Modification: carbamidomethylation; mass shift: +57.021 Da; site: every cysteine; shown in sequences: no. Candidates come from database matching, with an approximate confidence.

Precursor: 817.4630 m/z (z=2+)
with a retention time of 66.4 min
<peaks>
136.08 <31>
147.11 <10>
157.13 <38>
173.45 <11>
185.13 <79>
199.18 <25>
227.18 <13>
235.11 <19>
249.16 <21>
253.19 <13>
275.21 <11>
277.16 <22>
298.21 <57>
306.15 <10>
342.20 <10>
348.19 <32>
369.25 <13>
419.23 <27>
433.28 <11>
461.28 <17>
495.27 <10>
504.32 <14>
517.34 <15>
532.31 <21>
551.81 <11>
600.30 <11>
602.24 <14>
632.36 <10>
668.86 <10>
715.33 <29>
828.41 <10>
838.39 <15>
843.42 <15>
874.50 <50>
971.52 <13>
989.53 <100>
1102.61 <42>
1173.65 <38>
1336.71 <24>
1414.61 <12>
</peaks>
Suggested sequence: ALLYAIN(deam)GGKDELKK
Reliability: tentative
Also possible: ALLYAIN(deam)GGKDEIKK - tentative
Leucine and isoleucine cannot be told apart here.
Measured neutral mass: 1632.911 Da
What each peak is under the best match:
| m/z | ion |
|---|---|
| 136.08 | immonium Y |
| 147.11 | y1 |
| 157.13 | a2 |
| 185.13 | b2 |
| 199.18 | internal LL-28 |
| 227.18 | internal LL |
| 235.11 | internal YA |
| 249.16 | internal LY-28 |
| 275.21 | y2 |
| 277.16 | internal LY |
| 298.21 | b3 |
| 348.19 | internal LYA |
| 433.28 | a4 |
| 461.28 | b4 |
| 495.27 | y9(2+) |
| 504.32 | a5 |
| 517.34 | y4 |
| 532.31 | b5 |
| 551.81 | y10(2+) |
| 632.36 | y5 |
| 668.86 | y12(2+) |
| 874.50 | y8 |
| 971.52 | y9-18 |
| 989.53 | y9 |
| 1102.61 | y10 |
| 1173.65 | y11 |
| 1336.71 | y12 |

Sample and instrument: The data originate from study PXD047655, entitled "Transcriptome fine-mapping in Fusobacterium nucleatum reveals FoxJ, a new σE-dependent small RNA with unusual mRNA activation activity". Organism of origin: Fusobacterium nucleatum subsp. nucleatum ATCC 23726. Experimental condition: strain: ATCC 23726; material: cells; genome: NZ_CP028109.1. Cleavage enzyme: trypsin. Note that the data were acquired on Orbitrap Fusion with HCD fragmentation.